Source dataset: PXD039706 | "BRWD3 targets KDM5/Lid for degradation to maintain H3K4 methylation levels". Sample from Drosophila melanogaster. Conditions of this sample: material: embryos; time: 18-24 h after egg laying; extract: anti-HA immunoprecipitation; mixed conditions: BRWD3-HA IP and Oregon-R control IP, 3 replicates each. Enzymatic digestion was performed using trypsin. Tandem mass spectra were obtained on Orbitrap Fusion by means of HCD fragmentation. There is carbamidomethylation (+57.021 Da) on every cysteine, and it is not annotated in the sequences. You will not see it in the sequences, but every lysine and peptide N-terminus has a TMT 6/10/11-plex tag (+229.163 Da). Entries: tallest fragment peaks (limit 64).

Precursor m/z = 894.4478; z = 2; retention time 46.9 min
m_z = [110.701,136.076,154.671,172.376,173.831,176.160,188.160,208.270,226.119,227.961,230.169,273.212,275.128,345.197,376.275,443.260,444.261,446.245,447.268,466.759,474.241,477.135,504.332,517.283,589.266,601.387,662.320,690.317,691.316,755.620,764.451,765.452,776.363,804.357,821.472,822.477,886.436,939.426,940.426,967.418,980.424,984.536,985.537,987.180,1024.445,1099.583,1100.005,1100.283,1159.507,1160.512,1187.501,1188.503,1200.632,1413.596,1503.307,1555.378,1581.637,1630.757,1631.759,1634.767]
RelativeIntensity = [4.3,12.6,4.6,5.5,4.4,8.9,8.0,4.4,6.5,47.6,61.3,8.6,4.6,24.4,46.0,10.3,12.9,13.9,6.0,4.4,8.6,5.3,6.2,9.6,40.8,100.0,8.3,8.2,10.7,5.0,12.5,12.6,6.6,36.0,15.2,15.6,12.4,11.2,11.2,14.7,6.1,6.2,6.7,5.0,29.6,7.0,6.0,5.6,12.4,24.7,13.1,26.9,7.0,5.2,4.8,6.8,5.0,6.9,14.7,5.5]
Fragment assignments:
376.275  y1 +K
504.332  y2 +Q
601.387  y3 +P
764.451  y4 +Y
821.472  y5 +G
984.536  y6 +Y
345.197  b1 +D
474.241  b2 +E
589.266  b3 +D
690.317  b4 +T
804.357  b5 +N
967.418  b6 +Y
1024.445  b7 +G
1187.501  b8 +Y
446.245  a2
662.320  a4
776.363  a5
939.426  a6
1159.507  a8
226.119  int PQ
136.076  imm(Y)
230.169  tag ion
822.477  y5 isotope
940.426  a6 isotope
985.537  y6 isotope
Best hit: DEDTNYGYPQK (firm)
Chemical formula: C73[13C]8H120N16[15N]2O27
Precursor error: +1.7 ppm
Explained intensity: 62%
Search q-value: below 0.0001
Protein: Small ribosomal subunit protein RACK1 (Rack1, O18640)
Species: Drosophila melanogaster
Observed mass: 1786.881 Da
Order taken from the database: none